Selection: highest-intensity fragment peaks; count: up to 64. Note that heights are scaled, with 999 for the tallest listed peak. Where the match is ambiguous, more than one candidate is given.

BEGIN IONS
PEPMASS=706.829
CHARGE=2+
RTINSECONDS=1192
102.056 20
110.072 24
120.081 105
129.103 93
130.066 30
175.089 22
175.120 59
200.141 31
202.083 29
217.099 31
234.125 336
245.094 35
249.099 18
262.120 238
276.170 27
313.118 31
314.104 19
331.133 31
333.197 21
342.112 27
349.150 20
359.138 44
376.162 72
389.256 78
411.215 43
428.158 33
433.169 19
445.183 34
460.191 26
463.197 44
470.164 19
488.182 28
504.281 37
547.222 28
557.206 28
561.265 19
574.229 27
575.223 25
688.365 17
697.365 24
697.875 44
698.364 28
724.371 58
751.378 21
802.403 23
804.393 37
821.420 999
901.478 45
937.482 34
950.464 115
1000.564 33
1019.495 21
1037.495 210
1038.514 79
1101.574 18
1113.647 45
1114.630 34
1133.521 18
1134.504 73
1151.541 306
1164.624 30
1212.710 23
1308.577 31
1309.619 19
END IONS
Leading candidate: NFNSEPGYDLTR
Reliability: 99%
Formula: C61H89N17O22
Backbone bonds with an ion: 9 of 11
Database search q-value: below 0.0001
Source protein: CO dehydrogenase flavoprotein-like, FAD-binding, subdomain 2 (DEACI_0105, A0A8S0WDR4)
Location: 182-193
Species: Acididesulfobacillus acetoxydans
Precursor neutral mass: 1411.643 Da
Explained peaks: 102.06 imm(E) | 120.08 imm(F) | 175.12 y1 | 202.08 NS internal | 234.13 a2 | 245.09 b2-NH3 | 262.12 b2 | 276.17 y2 | 359.14 b3-NH3 | 376.16 b3 | 389.26 y3 | 411.22 y7++ | 445.18 b4-H2O | 463.20 b4 | 504.28 y4 | 574.23 b5-H2O | 724.37 y6 | 804.39 y7-NH3 | 821.42 y7 | 950.46 y8 | 1019.50 y9-H2O | 1037.50 y9 | 1133.52 y10-H2O | 1134.50 y10-NH3 | 1151.54 y10

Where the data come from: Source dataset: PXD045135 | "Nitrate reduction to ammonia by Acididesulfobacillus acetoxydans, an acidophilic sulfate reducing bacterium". Origin (species): Acididesulfobacillus acetoxydans. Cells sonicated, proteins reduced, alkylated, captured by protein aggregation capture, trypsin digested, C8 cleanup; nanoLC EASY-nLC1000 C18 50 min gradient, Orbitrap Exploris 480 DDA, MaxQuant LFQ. Sample details: strain: DSM 29876; material: cells; medium: anoxic basal medium with glycerol and yeast extract; time: mid-exponential phase; treatment: nitrate as electron acceptor (20 mM nitrate). Digest: trypsin. Acquisition: HCD on Orbitrap Exploris 480.